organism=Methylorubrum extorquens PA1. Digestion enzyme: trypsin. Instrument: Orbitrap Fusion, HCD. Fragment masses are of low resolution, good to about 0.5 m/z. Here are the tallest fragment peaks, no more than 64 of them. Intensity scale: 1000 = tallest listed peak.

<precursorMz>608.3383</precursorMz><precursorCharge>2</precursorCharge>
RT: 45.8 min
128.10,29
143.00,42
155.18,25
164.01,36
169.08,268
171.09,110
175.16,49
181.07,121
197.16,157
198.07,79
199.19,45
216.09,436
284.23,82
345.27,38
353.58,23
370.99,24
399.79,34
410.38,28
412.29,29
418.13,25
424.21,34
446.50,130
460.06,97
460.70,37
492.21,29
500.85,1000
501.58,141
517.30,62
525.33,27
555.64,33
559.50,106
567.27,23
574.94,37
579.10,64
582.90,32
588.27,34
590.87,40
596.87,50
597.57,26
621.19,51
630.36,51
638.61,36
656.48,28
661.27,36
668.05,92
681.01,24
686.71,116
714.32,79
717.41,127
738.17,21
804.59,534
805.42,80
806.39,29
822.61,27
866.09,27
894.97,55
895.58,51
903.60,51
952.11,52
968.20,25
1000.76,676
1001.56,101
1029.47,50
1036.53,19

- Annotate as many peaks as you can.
  175.16: y(1) +R | 345.27: y(3) +GI | 446.50: y(4) +T | 559.50: y(5) +L | 717.41: y(7) +SA | 804.59: y(8) +S | 903.60: y(9) +V | 1000.76: y(10) +P | 500.85: y(10)++ | 216.09: b(2) +SQ | 412.29: b(4) +PV | 805.42: y(8) isotope

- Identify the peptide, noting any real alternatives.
  SQPVSSALTGIR
Confidence in the match: 99%

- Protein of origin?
  Universal stress protein (KEC54_19280, A0AAX3WAQ6), residues 2 to 13 (other genes whose proteins hold it: 1).

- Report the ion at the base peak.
  It is y(10)++ at m/z 500.85: the last 10 residues (PVSSALTGIR), charge 2+.

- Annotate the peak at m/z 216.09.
  Ion b(2) is the peak at m/z 216.09: the first 2 residues (SQ), charge 1+.